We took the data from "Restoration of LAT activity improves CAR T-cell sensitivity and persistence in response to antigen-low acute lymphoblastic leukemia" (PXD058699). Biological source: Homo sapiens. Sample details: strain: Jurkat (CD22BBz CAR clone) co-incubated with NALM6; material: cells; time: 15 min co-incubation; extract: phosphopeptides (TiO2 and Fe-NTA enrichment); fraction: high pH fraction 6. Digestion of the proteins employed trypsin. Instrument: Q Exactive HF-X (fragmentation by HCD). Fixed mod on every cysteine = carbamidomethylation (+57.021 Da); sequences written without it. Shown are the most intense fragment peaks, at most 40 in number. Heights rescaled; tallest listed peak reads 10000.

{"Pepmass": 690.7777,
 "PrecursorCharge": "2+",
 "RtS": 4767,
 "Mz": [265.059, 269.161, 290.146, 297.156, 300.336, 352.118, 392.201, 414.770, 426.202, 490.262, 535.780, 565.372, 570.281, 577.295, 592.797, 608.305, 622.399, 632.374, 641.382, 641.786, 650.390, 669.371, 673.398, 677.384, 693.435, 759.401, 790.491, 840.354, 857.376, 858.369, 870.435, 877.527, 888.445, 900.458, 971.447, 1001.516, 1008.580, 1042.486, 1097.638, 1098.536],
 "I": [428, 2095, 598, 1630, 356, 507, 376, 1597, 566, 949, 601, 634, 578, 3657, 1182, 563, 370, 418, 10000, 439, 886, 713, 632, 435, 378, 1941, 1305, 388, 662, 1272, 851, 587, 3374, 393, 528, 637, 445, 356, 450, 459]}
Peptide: NS[Phospho]LES[Phospho]ISSIDR (fairly high)
Modifications: phosphorylation on S2 and phosphorylation on S5 | Calculated mass: 1379.5371 Da | Precursor error: +2.7 ppm | Intensity explained: 34% | Cleavages seen: 4 of 10 | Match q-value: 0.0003 | From protein: Protein scribble homolog (SCRIB, Q14160) | Residues: 1219-1229 | Taxon: Homo sapiens
Matched peaks:
290.146 y2
297.156 b3-98
426.202 b4-98
490.262 y4
577.295 y5
641.786 prec-98^2
759.401 y7-98
840.354 y7-17
857.376 y7
888.445 y8-98
1001.516 y9-98